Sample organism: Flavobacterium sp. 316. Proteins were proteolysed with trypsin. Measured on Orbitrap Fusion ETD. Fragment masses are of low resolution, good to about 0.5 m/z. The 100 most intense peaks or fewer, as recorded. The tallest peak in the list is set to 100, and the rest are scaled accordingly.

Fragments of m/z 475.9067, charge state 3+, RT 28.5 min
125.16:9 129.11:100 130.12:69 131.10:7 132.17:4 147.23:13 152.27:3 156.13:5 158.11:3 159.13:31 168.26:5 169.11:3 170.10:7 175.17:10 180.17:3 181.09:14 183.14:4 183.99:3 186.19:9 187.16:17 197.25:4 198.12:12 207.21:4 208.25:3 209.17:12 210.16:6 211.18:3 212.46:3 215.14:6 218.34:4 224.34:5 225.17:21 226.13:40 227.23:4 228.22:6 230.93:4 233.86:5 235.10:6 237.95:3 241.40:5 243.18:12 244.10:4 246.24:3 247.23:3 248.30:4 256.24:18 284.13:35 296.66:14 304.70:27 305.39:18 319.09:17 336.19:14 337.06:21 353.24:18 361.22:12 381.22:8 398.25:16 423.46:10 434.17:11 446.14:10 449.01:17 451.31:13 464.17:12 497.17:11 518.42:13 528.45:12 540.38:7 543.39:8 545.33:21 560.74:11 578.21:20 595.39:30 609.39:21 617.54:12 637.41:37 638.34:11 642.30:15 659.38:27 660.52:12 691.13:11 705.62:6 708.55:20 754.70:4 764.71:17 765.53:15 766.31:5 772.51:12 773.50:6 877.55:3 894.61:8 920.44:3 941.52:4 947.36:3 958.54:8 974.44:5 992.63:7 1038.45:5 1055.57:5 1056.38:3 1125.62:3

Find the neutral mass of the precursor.
1424.698 Da, which is the difference m/z − 1.00728 multiplied by 3.

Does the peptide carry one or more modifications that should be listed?
Yes, modified as follows: oxidation on M8.

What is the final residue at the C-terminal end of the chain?
Lysine, symbol K.

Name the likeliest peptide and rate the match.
{"QNKPWLNM[+15.9949]NHK": "99%"}

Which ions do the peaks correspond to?
y(1)-H2O = 129.11 | y(1) = 147.23 | W immonium = 159.13 | b(3)(2+) = 186.19 | a(2) = 215.14 | b(2)-H2O = 225.17 | b(2)-NH3 = 226.13 | b(2) = 243.18 | y(2) = 284.13 | b(3)-H2O = 353.24 | y(3)-NH3 = 381.22 | y(3) = 398.25 | b(4)-NH3 = 451.31 | y(8)(2+) = 528.45 | y(4) = 545.33 | y(5) = 659.38 | y(5) M+1 = 660.52 | y(6) = 772.51 | y(6) M+1 = 773.50 | y(7) = 958.54 | y(8) = 1055.57 | y(8) M+1 = 1056.38

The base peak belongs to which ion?
m/z 129.11 represents y(1)-H2O, namely the last residue (K), charge 1+ after loss of water.